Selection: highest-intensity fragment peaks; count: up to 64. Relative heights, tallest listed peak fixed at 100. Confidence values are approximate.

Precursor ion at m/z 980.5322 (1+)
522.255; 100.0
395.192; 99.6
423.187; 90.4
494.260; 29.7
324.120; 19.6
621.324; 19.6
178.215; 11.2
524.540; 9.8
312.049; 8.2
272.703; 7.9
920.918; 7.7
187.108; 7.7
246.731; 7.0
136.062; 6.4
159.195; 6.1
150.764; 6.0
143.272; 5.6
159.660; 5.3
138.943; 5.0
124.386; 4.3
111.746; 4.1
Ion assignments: 324.120 -> b_3; 423.187 -> b_4; 522.255 -> b_5; 621.324 -> b_6; 395.192 -> a_4; 494.260 -> a_5
Candidate: [Gln->pyro-Glu]-QPDVVVVEL [near certain, 98%]
Modified residues: cyclisation to pyroglutamate on the N-terminus
Molecular formula: C45H73N9O15
Mass error: +2.4 ppm
Bond coverage: 4 of 8
Protein's organism: Homo sapiens
Measured neutral mass: 979.525 Da

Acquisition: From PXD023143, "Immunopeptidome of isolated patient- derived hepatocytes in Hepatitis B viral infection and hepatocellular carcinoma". The sample was taken from Homo sapiens. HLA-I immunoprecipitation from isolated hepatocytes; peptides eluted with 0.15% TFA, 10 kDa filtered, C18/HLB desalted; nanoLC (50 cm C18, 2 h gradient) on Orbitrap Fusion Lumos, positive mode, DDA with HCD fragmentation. Keep in mind that nobody digested this sample with a protease before measuring it. MS instrument: Orbitrap Fusion Lumos | fragmentation: HCD.